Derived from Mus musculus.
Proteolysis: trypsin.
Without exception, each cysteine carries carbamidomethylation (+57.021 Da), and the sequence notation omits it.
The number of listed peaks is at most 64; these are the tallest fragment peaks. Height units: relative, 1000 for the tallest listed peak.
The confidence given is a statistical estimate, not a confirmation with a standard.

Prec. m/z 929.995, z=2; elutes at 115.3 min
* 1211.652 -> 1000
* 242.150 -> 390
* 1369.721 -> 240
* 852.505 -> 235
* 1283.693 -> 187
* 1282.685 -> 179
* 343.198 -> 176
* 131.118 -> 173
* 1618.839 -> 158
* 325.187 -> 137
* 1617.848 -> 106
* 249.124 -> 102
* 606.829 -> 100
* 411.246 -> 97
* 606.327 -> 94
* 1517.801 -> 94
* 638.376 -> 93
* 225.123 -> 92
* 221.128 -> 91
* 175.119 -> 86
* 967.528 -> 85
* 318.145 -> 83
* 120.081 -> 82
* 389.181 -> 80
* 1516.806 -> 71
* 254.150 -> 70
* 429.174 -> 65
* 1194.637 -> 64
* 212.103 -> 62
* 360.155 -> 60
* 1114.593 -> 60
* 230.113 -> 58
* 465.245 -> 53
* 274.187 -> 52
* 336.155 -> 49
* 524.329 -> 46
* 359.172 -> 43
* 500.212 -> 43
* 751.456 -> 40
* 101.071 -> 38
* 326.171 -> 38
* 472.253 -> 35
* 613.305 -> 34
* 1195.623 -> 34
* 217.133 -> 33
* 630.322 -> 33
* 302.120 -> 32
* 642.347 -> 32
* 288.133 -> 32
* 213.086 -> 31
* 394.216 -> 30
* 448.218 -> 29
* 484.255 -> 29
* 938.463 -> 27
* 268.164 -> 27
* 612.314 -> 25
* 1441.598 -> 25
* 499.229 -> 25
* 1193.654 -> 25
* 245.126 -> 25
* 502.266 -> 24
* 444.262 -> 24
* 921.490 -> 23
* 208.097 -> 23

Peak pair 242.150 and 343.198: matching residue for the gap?
The residue mass of threonine (T) is 101.048, which matches the gap of 101.048.

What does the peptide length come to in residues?
16 residues long.

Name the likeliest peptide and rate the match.
LQTFSAPFDTINLHVR - 99%

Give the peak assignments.
immonium Q at 101.071; immonium F at 120.081; y1 at 175.119; QT-H2O internal at 212.103; PF-CO internal at 217.133; TF-CO internal at 221.128; b2-NH3 at 225.123; QT internal at 230.113; b2 at 242.150; PF internal at 245.126; TF internal at 249.124; y2 at 274.187; TFS-H2O internal at 318.145; b3-H2O at 325.187; b3-NH3 at 326.171; TFS internal at 336.155; b3 at 343.198; PFD internal at 360.155; y3-NH3 at 394.216; y3 at 411.246; b4-H2O at 472.253; y4 at 524.329; y10 2+ at 606.327; y10 2+ 13C at 606.829; b6-H2O at 630.322; y5 at 638.376; y6 at 751.456; y7 at 852.505; y8 at 967.528; y9 at 1114.593; y10 at 1211.652; y11 at 1282.685; y11 13C at 1283.693; y12 at 1369.721; y14 at 1617.848; y14 13C at 1618.839

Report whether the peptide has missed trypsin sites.
Zero.

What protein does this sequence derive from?
Sucrase-isomaltase, intestinal (Sis, F8VQM5), residues 1662 to 1677.

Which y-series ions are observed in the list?
y1, y2, y3, y4, y5, y6, y7, y8, y9, y10, y11, y12 and y14.